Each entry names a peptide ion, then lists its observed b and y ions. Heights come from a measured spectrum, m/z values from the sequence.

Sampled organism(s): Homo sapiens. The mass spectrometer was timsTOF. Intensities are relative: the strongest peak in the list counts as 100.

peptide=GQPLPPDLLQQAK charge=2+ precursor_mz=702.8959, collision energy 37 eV
283.140; 100 "b3" / 396.224; 18 "b4" / 474.267; 31 "y4" / 700.435; 44 "y6" / 705.357; 7 "b7" / 815.462; 35 "y7" / 912.515; 31 "y8" / 1009.568; 92 "y9" / 1219.704; 75 "y11"

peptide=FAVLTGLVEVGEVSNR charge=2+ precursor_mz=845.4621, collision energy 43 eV
431.265; 56 "b4" / 475.262; 77 "y4" / 589.334; 56 "b6" / 661.326; 51 "y6" / 760.395; 85 "y7" / 801.487; 65 "b8" / 889.437; 70 "y8" / 988.506; 100 "y9" / 1158.611; 24 "y11" / 1372.743; 77 "y13"

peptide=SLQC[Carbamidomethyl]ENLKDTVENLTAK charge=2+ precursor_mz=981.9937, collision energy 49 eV
489.213; 50 "b4" / 546.325; 51 "y5" / 618.255; 100 "b5" / 845.382; 56 "b7" / 875.483; 76 "y8" / 990.510; 60 "y9" / 1118.605; 36 "y10" / 1189.552; 60 "b10" / 1474.775; 84 "y13"

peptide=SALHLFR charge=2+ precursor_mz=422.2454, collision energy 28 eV
322.187; 23 "y2" / 409.219; 15 "b4" / 435.271; 49 "y3" / 522.303; 25 "b5" / 572.330; 100 "y4" / 685.414; 24 "y5"

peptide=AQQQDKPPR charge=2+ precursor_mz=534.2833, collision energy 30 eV
272.172; 92 "y2" / 369.224; 74 "y3" / 456.220; 11 "b4" / 497.319; 100 "y4" / 612.346; 68 "y5" / 740.405; 60 "y6" / 868.464; 27 "y7"

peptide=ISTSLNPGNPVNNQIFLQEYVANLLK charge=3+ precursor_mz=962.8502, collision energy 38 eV
373.281; 52 "y3" / 389.203; 100 "b4" / 487.324; 79 "y4" / 502.287; 30 "b5" / 558.361; 39 "y5" / 595.843; 70 "y10^2" / 616.330; 82 "b6" / 657.429; 72 "y6" / 713.383; 51 "b7" / 770.404; 52 "b8"
820.493; 90 "y7" / 884.447; 51 "b9" / 949.535; 80 "y8" / 1002.052; 67 "y17^2" / 1077.594; 43 "y9" / 1080.568; 75 "b11" / 1136.110; 82 "y20^2" / 1190.678; 36 "y10" / 1194.611; 69 "b12" / 1337.746; 41 "y11"
1450.830; 36 "y12"

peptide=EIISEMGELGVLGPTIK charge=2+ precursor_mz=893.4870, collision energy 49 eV
356.218; 74 "b3" / 361.245; 26 "y3" / 458.297; 58 "y4" / 515.319; 89 "y5" / 572.293; 81 "b5" / 628.403; 52 "y6" / 703.333; 86 "b6" / 727.471; 62 "y7" / 760.355; 100 "b7" / 784.493; 83 "y8"
889.397; 37 "b8" / 897.577; 98 "y9" / 1002.481; 61 "b9" / 1026.619; 51 "y10" / 1083.641; 22 "y11" / 1214.681; 53 "y12" / 1343.724; 63 "y13"

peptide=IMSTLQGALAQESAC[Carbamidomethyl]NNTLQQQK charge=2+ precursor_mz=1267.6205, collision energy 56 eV
403.230; 78 "y3" / 531.289; 32 "y4" / 546.296; 70 "b5" / 644.373; 55 "y5" / 674.354; 59 "b6" / 731.376; 76 "b7" / 745.420; 66 "y6" / 802.413; 45 "b8" / 859.463; 47 "y7" / 915.497; 88 "b9"
973.506; 100 "y8" / 986.534; 49 "b10" / 1133.537; 67 "y9" / 1204.574; 24 "y10" / 1291.606; 12 "y11" / 1548.707; 69 "y13" / 1619.744; 38 "y14"

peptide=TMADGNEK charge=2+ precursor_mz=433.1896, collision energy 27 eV
233.095; 82 "b2" / 447.220; 71 "y4" / 562.247; 86 "y5" / 633.284; 88 "y6" / 764.324; 100 "y7"

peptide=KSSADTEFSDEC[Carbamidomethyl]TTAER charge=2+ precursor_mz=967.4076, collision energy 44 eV
375.199; 74 "y3" / 489.230; 100 "b5" / 590.278; 12 "b6" / 737.325; 78 "y6" / 866.367; 90 "y7" / 866.389; 97 "b8" / 953.421; 58 "b9" / 1068.448; 97 "b10" / 1215.495; 58 "y10" / 1344.537; 51 "y11"

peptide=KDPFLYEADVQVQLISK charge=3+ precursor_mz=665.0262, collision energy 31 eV
234.145; 53 "y2" / 347.229; 97 "y3" / 447.224; 100 "b7^2" / 457.787; 98 "y8^2" / 460.313; 17 "y4" / 488.250; 64 "b4" / 588.372; 90 "y5" / 589.790; 38 "b10^2" / 601.334; 35 "b5" / 687.440; 55 "y6"
764.398; 34 "b6" / 815.499; 70 "y7" / 893.440; 47 "b7" / 914.567; 53 "y8" / 964.477; 27 "b8" / 1029.594; 42 "y9" / 1079.504; 55 "b9" / 1100.631; 64 "y10" / 1178.573; 7 "b10" / 1229.674; 42 "y11"

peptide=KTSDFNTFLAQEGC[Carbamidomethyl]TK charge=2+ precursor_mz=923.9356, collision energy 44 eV
432.209; 48 "b4" / 465.213; 38 "y4" / 579.277; 58 "b5" / 594.255; 94 "y5" / 693.320; 67 "b6" / 722.314; 100 "y6" / 793.351; 71 "y7" / 794.368; 37 "b7" / 906.435; 73 "y8" / 941.436; 98 "b8"
1054.520; 62 "b9" / 1125.557; 77 "b10" / 1154.551; 34 "y10" / 1268.594; 60 "y11"

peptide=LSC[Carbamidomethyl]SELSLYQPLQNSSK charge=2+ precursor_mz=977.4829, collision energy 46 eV
435.220; 56 "y4" / 773.415; 100 "y7" / 901.474; 36 "y8" / 1053.492; 50 "b9" / 1064.537; 68 "y9" / 1177.621; 37 "y10" / 1264.653; 34 "y11" / 1506.780; 53 "y13"

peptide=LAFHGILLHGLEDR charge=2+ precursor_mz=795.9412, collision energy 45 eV
290.146; 13 "y2" / 419.188; 94 "y3" / 469.256; 52 "b4" / 526.277; 87 "b5" / 589.294; 77 "y5" / 639.361; 65 "b6" / 726.353; 97 "y6" / 752.445; 100 "b7" / 839.437; 72 "y7" / 865.529; 30 "b8"
952.521; 81 "y8" / 1065.605; 25 "y9" / 1122.627; 70 "y10" / 1406.754; 11 "y12"